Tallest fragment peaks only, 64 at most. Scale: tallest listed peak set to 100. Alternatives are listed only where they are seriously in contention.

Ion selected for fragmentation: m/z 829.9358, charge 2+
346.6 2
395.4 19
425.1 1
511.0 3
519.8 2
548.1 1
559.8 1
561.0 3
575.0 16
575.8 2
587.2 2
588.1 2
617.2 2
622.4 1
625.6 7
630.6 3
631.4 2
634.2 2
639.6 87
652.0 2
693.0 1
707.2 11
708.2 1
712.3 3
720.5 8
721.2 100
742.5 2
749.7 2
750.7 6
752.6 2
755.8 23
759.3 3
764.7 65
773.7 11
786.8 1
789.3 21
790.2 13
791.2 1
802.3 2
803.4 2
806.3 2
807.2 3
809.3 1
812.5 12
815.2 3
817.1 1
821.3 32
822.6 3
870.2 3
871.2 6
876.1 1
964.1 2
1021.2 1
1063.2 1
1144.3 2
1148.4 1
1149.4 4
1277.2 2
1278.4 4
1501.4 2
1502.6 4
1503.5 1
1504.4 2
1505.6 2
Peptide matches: {"(tmt)-K(tmt)SDSSGQEYSL": "high, 90%"}
Formula: C65[13C]8H117N15[15N]2O26
Calculated monoisotopic mass: 1657.8565 Da
Intensity explained: 62%
Bonds covered: 5 of 10
From protein: BTB/POZ domain-containing protein KCTD3 (Kctd3, Q8BFX3)
Position in protein: 805-815
Species: Mus musculus
Neutral mass: 1657.857 Da
Residues whose order the peaks leave open: S2-D3, S4-Q7, E8-Y9
Identified fragments: 511.0 y4 | 870.2 y8 | 587.2 b1 | 789.3 b3 | 575.0 b7²⁺ | 721.2 b9²⁺ | 764.7 b10²⁺ | 639.6 b8²⁺ or y5 | 755.8 b10-NH3²⁺ or b10-H2O²⁺ | 790.2 b3 iso1

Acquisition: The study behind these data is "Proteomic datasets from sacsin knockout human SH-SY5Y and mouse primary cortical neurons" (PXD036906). Taxonomy: Mus musculus. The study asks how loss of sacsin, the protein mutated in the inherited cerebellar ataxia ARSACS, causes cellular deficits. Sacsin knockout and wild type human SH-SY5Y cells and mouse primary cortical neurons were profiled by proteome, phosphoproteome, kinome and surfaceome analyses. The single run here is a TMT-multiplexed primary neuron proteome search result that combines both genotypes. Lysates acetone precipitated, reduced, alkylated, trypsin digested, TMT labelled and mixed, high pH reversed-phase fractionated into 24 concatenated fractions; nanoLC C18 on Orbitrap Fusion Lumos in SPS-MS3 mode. Cleavage enzyme: trypsin. Fragmentation = CID. Fragment masses are of low resolution, good to about 0.5 m/z.